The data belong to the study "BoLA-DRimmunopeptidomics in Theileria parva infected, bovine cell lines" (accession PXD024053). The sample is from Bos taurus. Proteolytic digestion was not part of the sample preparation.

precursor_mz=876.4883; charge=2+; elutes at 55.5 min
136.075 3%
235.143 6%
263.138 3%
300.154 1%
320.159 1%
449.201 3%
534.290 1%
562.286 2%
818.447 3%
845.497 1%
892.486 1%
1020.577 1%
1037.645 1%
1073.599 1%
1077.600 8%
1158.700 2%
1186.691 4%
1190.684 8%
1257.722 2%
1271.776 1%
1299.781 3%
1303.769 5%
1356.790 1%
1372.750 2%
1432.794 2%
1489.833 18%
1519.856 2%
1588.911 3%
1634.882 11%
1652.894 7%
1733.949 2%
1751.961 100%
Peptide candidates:
1. YVGEIIGKRGIIGYDV: high, 99%
Modified residues: none
Theoretical neutral mass: 1750.9618 Da
Bond coverage: 14 of 15
Protein: ATP synthase F(0) complex subunit g, mitochondrial (ATP5MG, Q28852)
Observed mass: 1750.962 Da
Order taken from the database: R9-G10
Fragment ions: 136.08 is Y immonium | 235.14 is a2 | 263.14 is b2 | 300.15 is int. GEI | 320.16 is b3 | 449.20 is b4 | 534.29 is a5 | 562.29 is b5 | 892.49 is y8 | 1020.58 is y9 | 1073.60 is b10 | 1077.60 is y10 | 1158.70 is a11 | 1186.69 is b11 | 1190.68 is y11 | 1271.78 is a12 | 1299.78 is b12 | 1303.77 is y12 | 1356.79 is b13 | 1489.83 is y14 | 1519.86 is b14 | 1588.91 is y15 | 1634.88 is b15 | 1751.96 is parent